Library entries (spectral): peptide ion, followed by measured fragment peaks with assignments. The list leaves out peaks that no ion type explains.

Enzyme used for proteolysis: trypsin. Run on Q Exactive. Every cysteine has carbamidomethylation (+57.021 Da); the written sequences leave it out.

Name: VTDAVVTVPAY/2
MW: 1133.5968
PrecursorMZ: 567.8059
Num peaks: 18
136.0757 43 Y immonium
173.1285 27 a2
182.0813 48 y1
183.1129 9 b2-18
201.1233 26 b2
253.1180 29 y2
286.1396 12 int DAV
288.1188 17 int TDA
298.1397 10 b3-18
316.1501 13 b3
350.1708 100 y3
359.1921 15 a4
369.1768 12 b4-18
387.1872 42 b4
458.2604 6 a5
468.2455 20 b5-18
486.2559 30 b5
668.3608 23 b7-18
Estimated confidence: 0.99

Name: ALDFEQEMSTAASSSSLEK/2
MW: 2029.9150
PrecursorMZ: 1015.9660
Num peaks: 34
147.1129 11 y1
157.1338 40 a2
185.1286 28 b2
201.1231 5 int SL
229.1181 6 int LD
235.1076 43 int DF-28
240.0978 19 int EQ-18
258.1083 33 int EQ
258.1449 9 y2-18
263.1027 33 int DF
276.1553 21 y2
277.1183 36 int FE
300.1553 100 b3
376.1856 6 int LDF
389.2397 7 y3
392.1447 27 int DFE
405.1763 10 int FEQ
476.2714 23 y4
563.3036 8 y5
576.2663 9 b5
650.3350 29 y6
704.3251 11 b6
737.3681 53 y7
808.4055 44 y8
833.3670 7 b7
879.4443 39 y9
980.4896 48 y10
1067.5210 77 y11
1198.5607 57 y12
1309.5880 7 y13-18
1327.6034 36 y13
1455.6604 8 y14
1456.6626 10 y14+i
1584.7039 18 y15
Estimated confidence: 0.99

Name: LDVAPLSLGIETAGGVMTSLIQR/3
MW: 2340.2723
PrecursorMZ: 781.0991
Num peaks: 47
171.1130 12 int VA
175.1193 33 y1
183.1495 14 int PL-28
201.1234 16 a2
205.1009 6 int MT-28
211.1444 10 int PL
214.1191 3 int GGV
215.1031 9 int DV
229.1186 43 b2
233.0955 7 int MT
258.1450 3 int SLG
280.1655 9 int PLS-18
282.1814 6 int APL
286.1401 17 int DVA
286.1514 9 y2-17
287.1351 3 int TAGG
298.1768 11 int PLS
300.1556 10 int GIE
300.1921 7 a3
303.1777 26 y2
328.1867 67 b3
371.2292 9 a4
399.2238 25 b4
411.2599 3 int PLSL
416.2618 29 y3
468.2818 8 a5
496.2772 8 b5
529.3462 23 y4
581.3665 15 a6
609.3613 3 b6
616.3785 48 y5
678.3823 3 b7-18
717.4262 85 y6
809.4781 4 b8
830.4556 3 y7-18
848.4660 100 y7
866.4981 10 b9
947.5352 18 y8
979.5821 7 b10
1004.5578 24 y9
1061.5779 80 y10
1108.6233 6 b11
1132.6127 17 y11
1233.6619 16 y12
1344.6927 6 y13-18
1362.7089 15 y13
1532.8018 6 y15
Estimated confidence: 0.99